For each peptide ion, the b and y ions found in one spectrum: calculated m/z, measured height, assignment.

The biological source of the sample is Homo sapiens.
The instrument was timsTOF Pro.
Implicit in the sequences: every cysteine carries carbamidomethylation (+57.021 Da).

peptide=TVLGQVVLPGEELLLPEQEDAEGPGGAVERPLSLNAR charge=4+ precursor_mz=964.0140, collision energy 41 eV
1259.648 36.89 [y24++]; 1203.106 39.01 [y23++]; 1146.564 100.00 [y22++]; 1098.038 60.30 [y21++]; 1033.517 80.13 [y20++]
969.487 29.08 [y19++]; 964.583 41.85 [b10+]; 904.966 40.43 [y18++]; 810.508 18.44 [b8+]; 747.413 77.29 [y15++]
697.424 24.11 [b7+]; 670.376 75.20 [y13++]; 598.356 32.62 [b6+]; 560.315 58.15 [y5+]; 499.287 46.09 [b5+]

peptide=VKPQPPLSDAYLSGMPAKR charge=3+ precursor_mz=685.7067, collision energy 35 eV
1208.609 23.07 [y11+]; 1196.631 21.72 [b11+]; 1033.568 42.09 [b10+]; 1022.545 34.84 [y9+]; 962.531 4.98 [b9+]
914.475 36.65 [y17++]; 865.948 40.28 [y16++]; 859.482 47.97 [y8+]; 801.919 100.00 [y15++]; 753.393 33.50 [y14++]
746.398 72.41 [y7+]; 659.366 46.14 [y6+]; 655.361 52.05 [b12++]; 602.344 25.78 [y5+]; 517.287 41.19 [b10++]
481.769 37.55 [b9++]; 471.304 34.84 [y4+]; 453.282 27.15 [b4+]; 430.245 70.61 [y8++]

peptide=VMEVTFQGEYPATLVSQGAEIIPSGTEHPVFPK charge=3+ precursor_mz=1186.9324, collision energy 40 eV
1550.785 57.03 [y29++]; 1426.727 61.96 [y27++]; 1362.698 52.88 [y26++]; 1269.666 61.13 [y24++]; 1195.611 47.92 [y11+]
1188.134 46.29 [y23++]; 1184.529 53.71 [b10+]; 1104.089 9.09 [y21++]; 1021.466 63.62 [b9+]; 1011.526 24.79 [y9+]
954.504 36.35 [y8+]; 947.489 35.55 [y18++]; 892.423 39.67 [b8+]; 835.402 75.20 [b7+]; 775.914 72.71 [y14++]
724.414 35.55 [y6+]; 707.343 50.39 [b6+]; 654.851 50.39 [y12++]; 598.309 100.00 [y11++]; 587.355 64.45 [y5+]
560.275 74.37 [b5+]; 459.227 52.88 [b4+]; 391.234 49.58 [y3+]; 360.159 66.11 [b3+]